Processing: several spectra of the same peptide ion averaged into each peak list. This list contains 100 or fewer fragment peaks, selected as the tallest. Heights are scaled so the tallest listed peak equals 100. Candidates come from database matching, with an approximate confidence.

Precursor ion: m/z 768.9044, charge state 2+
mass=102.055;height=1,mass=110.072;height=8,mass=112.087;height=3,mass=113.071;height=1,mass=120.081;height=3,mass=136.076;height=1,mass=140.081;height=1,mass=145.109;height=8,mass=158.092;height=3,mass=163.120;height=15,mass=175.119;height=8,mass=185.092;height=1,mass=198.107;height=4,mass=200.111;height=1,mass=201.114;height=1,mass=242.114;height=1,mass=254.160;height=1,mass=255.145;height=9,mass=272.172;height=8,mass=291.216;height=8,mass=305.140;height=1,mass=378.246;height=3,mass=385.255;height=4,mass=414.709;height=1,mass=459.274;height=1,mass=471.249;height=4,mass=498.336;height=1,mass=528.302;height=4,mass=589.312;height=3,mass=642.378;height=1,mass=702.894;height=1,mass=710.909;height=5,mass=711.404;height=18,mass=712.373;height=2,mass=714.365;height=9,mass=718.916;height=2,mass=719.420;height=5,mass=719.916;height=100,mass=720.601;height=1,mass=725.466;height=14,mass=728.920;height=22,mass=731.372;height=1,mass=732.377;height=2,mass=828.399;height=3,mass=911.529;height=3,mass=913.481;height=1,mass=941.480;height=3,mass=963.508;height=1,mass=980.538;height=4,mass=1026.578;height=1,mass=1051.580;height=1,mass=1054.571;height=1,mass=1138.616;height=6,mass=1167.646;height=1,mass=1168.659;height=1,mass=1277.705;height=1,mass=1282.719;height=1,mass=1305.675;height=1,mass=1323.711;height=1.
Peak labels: 175.119: y(1) +R | 272.172: y(2) +P | 385.255: y(3) +L | 498.336: y(4) +I | 725.466: y(6) +NL | 911.529: y(8) +AD | 459.274: b(3) +(itraq4)-RSA | 158.092: y(1)-17 | 254.160: y(2)-18 | 255.145: y(2)-17 | 1051.580: y(10)-98 | 1138.616: y(11)-98 | 528.302: b(4)-98 | 714.365: b(6)-98 | 828.399: b(7)-98 | 414.709: b(7)-98^2 | 471.249: b(8)-98^2 | 1054.571: b(9)-98 | 719.916: prec-98^2 | 112.087: immonium R-17 | 145.109: cleaved tag
Interpretation: (itraq4)-RSAS(ph)ADNLILPR, high
Modifications: an iTRAQ 4-plex tag on the N-terminus and phosphorylation on S4 | Calculated mass: 1535.7943 Da | Cleavages seen: 7 of 11 | Stretches of unproven order: R1-A3, A5-D6, N7-L8

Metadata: This sample is of Mus musculus origin. Ions fragmented via HCD.